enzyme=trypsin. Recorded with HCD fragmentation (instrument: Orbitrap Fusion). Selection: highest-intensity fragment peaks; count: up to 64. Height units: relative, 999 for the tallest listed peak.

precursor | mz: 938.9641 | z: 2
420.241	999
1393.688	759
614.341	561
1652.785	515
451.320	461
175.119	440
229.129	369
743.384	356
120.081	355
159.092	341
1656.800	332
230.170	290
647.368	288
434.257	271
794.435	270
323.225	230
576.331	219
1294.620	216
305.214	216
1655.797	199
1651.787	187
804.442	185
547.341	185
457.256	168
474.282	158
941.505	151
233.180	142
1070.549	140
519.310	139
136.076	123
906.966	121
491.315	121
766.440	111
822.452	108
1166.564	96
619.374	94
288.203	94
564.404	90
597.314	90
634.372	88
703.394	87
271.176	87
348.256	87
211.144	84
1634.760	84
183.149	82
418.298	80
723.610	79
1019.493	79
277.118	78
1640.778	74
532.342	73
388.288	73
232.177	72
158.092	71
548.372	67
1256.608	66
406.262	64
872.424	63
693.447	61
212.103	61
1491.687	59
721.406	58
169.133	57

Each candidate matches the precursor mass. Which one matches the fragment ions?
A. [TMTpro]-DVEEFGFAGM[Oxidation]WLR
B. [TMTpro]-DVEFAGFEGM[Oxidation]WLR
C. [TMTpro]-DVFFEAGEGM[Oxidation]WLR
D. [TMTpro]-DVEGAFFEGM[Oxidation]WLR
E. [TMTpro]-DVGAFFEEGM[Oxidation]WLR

E, that is, [TMTpro]-DVGAFFEEGM[Oxidation]WLR. In terms of matched b and y ions, the counts are 6 for A, 7 for B, 7 for C, 7 for D and 11 for E.

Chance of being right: 0.99
Fragment annotation: y1 at 175.119; y2 at 288.203; y3 at 474.282; b1 at 420.241; b2 at 519.310; b3 at 576.331; b4 at 647.368; b5 at 794.435; b6 at 941.505; b7 at 1070.549; b9 at 1256.608; y1-NH3 at 158.092; y2-NH3 at 271.176; y3-NH3 at 457.256; y5-CH4SO at 614.341; y6-CH4SO at 743.384; y7-CH4SO at 872.424; y8-CH4SO at 1019.493; y9-CH4SO at 1166.564; y11-CH4SO at 1294.620; y12-CH4SO at 1393.688; a2 at 491.315; a4 at 619.374; a5 at 766.440; precursor-CH4SO++ at 906.966; immonium F at 120.081; immonium W at 159.092; tag ion at 305.214